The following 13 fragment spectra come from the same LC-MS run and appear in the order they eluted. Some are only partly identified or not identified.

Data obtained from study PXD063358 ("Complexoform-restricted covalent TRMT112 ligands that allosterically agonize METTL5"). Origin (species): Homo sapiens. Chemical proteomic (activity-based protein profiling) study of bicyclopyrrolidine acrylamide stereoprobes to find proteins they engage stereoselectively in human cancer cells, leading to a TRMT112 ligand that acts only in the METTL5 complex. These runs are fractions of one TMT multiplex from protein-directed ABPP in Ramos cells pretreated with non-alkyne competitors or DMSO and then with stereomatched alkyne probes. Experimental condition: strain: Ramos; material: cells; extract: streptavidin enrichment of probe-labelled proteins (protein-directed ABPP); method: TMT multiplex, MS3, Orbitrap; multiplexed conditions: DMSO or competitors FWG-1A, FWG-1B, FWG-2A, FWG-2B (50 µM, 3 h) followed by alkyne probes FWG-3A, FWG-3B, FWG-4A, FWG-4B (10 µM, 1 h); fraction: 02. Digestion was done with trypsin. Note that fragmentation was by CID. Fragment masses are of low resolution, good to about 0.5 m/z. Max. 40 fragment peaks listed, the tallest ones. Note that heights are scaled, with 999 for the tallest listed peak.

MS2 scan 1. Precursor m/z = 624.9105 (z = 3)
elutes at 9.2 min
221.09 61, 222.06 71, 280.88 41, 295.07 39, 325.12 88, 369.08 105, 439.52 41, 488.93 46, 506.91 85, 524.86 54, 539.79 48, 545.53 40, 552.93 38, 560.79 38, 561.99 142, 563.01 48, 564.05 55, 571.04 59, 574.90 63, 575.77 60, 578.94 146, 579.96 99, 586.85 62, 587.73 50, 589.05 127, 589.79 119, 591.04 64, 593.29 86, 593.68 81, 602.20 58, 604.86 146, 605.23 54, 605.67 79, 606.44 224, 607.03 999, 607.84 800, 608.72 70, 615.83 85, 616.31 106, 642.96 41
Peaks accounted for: no assignments
Putative peptide: unidentified

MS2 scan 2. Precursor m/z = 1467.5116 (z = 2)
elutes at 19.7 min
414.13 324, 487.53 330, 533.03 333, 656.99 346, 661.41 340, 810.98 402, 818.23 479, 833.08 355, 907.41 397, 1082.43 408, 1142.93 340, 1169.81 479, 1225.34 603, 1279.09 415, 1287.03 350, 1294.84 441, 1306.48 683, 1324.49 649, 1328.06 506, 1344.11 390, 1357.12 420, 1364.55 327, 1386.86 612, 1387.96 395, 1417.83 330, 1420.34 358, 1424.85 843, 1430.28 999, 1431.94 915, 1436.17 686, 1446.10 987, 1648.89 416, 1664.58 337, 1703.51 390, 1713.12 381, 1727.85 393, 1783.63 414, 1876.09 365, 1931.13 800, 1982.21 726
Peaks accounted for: no assignments
Putative peptide: none found

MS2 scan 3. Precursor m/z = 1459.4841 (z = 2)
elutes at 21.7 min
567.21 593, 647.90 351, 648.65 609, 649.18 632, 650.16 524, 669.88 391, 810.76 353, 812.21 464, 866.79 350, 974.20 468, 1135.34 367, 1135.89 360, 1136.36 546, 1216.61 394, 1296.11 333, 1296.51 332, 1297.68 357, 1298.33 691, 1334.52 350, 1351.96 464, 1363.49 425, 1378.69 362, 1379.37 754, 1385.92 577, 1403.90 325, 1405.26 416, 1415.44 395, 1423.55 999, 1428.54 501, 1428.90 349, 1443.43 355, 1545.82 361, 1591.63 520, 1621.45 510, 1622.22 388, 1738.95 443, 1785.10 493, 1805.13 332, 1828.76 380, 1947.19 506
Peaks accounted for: no assignments
Putative peptide: unassigned

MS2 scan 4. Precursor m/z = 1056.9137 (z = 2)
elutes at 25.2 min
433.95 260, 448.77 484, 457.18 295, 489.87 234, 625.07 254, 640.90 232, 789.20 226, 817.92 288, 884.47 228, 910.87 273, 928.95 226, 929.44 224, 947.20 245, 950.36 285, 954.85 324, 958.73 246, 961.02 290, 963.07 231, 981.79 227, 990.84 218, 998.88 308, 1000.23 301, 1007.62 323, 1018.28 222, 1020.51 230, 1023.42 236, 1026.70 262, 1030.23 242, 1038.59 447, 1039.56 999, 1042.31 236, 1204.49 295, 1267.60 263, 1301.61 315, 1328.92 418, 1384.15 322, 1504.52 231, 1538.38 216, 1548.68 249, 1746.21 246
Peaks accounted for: no assignments
Putative peptide: no reliable match

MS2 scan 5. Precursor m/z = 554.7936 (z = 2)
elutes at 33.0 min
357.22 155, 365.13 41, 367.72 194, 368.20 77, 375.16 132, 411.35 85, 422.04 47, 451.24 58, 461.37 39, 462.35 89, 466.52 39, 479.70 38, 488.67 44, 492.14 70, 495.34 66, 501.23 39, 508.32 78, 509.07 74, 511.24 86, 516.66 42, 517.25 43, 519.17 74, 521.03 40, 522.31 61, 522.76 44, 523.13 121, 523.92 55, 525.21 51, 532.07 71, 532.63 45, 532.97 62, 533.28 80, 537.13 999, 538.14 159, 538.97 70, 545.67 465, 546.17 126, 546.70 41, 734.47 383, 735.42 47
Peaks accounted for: no assignments
Putative peptide: no confident match

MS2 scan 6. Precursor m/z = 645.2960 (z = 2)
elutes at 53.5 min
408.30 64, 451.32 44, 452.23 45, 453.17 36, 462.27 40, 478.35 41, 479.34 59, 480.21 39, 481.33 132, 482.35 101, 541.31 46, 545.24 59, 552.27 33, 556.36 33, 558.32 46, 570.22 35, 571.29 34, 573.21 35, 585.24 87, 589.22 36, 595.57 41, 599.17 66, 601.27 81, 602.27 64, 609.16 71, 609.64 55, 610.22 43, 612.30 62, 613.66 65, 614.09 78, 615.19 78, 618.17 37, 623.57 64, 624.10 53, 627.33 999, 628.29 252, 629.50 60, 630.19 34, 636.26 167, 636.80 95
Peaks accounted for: {"452.23": "b3", "451.32": "y1"}
Putative peptide: [Acetyl]-M[Oxidation]MMSDNAK[TMTpro] 15% or [Acetyl]-MMM[Oxidation]SDNAK[TMTpro] 10% or [Acetyl]-MM[Oxidation]MSDNAK[TMTpro] 5%
Too few site-determining ions to place the modification firmly.

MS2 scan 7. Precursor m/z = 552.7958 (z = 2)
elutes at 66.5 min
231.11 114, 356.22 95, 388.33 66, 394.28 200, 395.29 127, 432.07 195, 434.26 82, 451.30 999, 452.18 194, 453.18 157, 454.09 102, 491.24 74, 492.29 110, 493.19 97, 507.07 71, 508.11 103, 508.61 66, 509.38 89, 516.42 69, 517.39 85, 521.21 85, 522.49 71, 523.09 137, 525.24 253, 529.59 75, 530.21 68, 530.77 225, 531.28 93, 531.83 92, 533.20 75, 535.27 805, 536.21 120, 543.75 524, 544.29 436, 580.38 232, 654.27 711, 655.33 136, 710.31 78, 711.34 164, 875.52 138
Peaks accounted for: {"451.30": "y1", "654.27": "b6", "543.75": "parent-H2O 2+", "525.24": "b5", "580.38": "y2", "452.18": "y1 isotope", "655.33": "b6 isotope", "508.11": "b5-NH3", "434.26": "y1-NH3"}
Putative peptide: [Acetyl]-QPEGAEK[TMTpro] 30%

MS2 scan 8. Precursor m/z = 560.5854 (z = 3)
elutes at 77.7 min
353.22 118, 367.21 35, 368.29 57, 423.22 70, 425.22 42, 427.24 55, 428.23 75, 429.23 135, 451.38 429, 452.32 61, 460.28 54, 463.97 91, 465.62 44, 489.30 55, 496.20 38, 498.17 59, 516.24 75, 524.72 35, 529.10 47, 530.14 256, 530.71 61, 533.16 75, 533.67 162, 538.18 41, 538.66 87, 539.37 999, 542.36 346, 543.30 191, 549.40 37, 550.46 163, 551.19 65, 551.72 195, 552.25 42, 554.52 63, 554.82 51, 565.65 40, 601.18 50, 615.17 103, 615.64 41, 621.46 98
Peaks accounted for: no assignments
Putative peptide: no peptide assigned

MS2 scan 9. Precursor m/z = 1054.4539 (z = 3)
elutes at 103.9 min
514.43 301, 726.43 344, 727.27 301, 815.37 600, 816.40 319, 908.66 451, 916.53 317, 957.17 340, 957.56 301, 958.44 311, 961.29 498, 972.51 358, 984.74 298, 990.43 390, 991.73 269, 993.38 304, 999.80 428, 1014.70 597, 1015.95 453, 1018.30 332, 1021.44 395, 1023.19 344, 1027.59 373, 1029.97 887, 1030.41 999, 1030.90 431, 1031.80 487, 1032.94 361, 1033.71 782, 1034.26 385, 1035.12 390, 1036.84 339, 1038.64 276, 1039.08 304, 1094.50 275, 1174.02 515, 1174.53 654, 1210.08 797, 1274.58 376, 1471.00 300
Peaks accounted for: {"1030.41": "y17 2+", "815.37": "b8", "1014.70": "y6", "1174.02": "y19 2+", "816.40": "b8 isotope", "957.56": "y5", "514.43": "b5"}
Putative peptide: [Acetyl]-ATAVETEAC[Carbamidomethyl]QPTDASWESGGGGDDEM[Oxidation]K[TMTpro] 60%

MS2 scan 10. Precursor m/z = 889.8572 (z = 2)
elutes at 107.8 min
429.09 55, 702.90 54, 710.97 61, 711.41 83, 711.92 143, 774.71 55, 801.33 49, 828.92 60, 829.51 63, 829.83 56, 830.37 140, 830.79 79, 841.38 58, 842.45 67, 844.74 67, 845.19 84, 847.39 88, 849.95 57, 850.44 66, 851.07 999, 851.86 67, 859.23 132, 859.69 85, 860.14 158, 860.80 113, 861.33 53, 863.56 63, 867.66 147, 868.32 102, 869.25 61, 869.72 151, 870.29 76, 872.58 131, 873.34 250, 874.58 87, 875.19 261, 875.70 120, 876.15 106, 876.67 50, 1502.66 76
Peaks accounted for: no assignments
Putative peptide: no reliable match

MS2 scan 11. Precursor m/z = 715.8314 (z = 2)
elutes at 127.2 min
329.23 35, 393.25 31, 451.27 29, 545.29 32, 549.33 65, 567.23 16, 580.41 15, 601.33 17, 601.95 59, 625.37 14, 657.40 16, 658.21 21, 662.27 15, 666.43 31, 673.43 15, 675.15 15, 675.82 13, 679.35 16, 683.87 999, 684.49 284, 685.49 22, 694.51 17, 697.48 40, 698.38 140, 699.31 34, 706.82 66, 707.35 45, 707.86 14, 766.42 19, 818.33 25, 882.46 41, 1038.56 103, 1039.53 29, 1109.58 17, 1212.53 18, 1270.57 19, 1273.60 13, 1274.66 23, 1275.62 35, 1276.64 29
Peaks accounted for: {"1038.56": "b6", "706.82": "parent-H2O 2+", "549.33": "b2", "882.46": "y7", "393.25": "y3", "1039.53": "b6 isotope", "1109.58": "b7"}
Putative peptide: [TMTpro]-EDIC[Carbamidomethyl]TDAM[Oxidation]R 90%
Elemental formula: C50[13C]7H96N14[15N]2O22S2
Protein: Transmembrane protein 131-like (TMEM131L, A2VDJ0)
Species: Homo sapiens

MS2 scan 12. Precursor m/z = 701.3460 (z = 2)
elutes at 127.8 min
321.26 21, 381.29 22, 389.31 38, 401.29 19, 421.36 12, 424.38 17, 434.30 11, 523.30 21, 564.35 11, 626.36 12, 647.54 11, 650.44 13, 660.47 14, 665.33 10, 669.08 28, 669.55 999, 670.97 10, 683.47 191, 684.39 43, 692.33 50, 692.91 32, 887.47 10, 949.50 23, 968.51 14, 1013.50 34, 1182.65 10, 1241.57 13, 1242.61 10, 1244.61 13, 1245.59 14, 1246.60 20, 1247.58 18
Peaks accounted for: {"692.33": "parent-H2O 2+", "389.31": "y3", "1013.50": "b6"}
Putative peptide: [TMTpro]-ESEM[Oxidation]TDLTR 80% or [TMTpro]-EESSEFDVR 10%
More than one peptide fits the precursor and some of the fragments.

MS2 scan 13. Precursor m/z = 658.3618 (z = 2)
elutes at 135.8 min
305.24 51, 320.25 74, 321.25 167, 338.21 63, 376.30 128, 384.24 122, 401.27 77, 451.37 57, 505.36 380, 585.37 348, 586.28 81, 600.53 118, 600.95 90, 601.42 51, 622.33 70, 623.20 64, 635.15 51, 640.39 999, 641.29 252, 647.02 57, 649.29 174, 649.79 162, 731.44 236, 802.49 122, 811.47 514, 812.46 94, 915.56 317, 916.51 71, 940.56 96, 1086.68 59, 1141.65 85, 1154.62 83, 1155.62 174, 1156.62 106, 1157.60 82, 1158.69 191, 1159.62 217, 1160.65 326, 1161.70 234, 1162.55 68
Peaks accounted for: {"811.47": "y7", "505.36": "b2", "585.37": "y5", "915.56": "b6", "731.44": "b4", "649.29": "parent-H2O 2+", "376.30": "b1", "384.24": "y3-NH3", "802.49": "b5", "940.56": "y8", "812.46": "y7 isotope", "1141.65": "b8", "586.28": "y5 isotope", "401.27": "y3", "916.51": "b6 isotope"}
Putative peptide: [TMTpro]-AEPEAIPER 99%
Elemental formula: C51[13C]7H95N13[15N]2O19
Protein: BLOC-2 complex member HPS3 (HPS3, Q969F9)
Species: Homo sapiens